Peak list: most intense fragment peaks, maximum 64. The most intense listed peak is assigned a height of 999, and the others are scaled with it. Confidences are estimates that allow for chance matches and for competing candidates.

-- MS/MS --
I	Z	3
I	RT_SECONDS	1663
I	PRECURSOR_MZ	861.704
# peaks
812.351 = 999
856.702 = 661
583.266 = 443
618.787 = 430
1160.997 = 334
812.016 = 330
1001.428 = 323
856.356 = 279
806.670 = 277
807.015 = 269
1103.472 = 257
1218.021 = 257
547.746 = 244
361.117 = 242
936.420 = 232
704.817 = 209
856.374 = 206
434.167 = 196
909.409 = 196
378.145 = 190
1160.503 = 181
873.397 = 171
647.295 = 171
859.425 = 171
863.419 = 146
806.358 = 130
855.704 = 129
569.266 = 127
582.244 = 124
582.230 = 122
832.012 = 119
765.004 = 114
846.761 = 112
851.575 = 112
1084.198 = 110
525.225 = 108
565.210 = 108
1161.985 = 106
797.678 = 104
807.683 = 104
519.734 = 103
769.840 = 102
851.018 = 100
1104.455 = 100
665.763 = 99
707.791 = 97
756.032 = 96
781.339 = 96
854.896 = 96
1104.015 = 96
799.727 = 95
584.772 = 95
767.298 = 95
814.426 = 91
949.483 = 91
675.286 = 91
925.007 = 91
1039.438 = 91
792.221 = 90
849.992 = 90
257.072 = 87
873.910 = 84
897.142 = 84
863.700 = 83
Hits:
1. SMMRQFQQGAAGNMKGMM[Oxidation]GFNNM | 45%
2. SMMRQFQQGAAGNMKGM[Oxidation]MGFNNM | 40%
3. SMMRQFQQGAAGNM[Oxidation]KGMMGFNNM | 15%
The peaks do not settle the modification site.
Ions assigned for the leading candidate: y3-NH3 = 361.117, y3 = 378.145, b9++ = 547.746, y5-NH3 = 565.210, y5 = 582.230, b10++ = 583.266, b11++ = 618.787, b12++ = 647.295, y12-NH3++ = 665.763, b14++ = 769.840, b6 = 781.339, prec-H2O+++ = 855.704, b7 = 909.409, b18++ = 1001.428, y19++ = 1039.438, b20++ = 1103.472, b21++ = 1160.503, b21++ iso1 = 1160.997

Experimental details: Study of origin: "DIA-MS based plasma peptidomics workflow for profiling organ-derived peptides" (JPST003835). The sample analysed here came from Mus musculus. Sample details: material: pancreas; extract: endogenous peptide extract. The analysis was done without digesting the sample with a protease. The mass spectrometer was timsTOF HT.